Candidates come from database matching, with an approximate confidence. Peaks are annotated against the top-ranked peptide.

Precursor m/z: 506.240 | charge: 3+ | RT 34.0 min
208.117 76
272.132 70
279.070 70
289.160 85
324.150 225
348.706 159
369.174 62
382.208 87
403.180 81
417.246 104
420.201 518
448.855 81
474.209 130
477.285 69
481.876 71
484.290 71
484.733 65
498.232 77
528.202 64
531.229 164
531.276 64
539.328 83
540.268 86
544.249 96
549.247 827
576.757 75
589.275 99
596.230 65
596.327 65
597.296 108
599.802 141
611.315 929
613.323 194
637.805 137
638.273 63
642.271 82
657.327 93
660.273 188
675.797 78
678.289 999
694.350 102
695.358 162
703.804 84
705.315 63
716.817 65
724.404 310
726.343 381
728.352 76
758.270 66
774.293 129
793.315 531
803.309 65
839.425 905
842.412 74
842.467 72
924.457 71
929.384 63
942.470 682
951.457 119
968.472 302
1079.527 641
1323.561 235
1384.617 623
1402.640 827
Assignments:
* 289.160 = y2
* 420.201 = y3
* 549.247 = y4
* 678.289 = y5
* 793.315 = y6
* 637.805 = y10^2
* 611.315 = b5
* 724.404 = b6
* 839.425 = b7
* 968.472 = b8
* 484.733 = b8^2
* 272.132 = y2-17
* 403.180 = y3-17
* 531.229 = y4-18
* 660.273 = y5-18
* 382.208 = b3-17
* 951.457 = b8-17
* 498.232 = internal ERPD
Proposed sequence: LERPDLDEEMNR (99%)
Theoretical neutral mass: 1515.6988 Da | Bond coverage: 7 of 11 | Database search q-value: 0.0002 | Precursor neutral mass: 1515.698 Da | Residues whose order the peaks leave open: L1-E2, R3-D5, N11-R12

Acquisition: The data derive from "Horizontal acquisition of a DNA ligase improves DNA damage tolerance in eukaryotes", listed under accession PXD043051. Origin (species): Adineta vaga. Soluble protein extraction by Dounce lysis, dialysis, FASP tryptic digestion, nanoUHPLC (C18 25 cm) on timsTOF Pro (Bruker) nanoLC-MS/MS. Sample details: material: whole animal soluble protein extract. The protease here was trypsin. The data come from timsTOF Pro.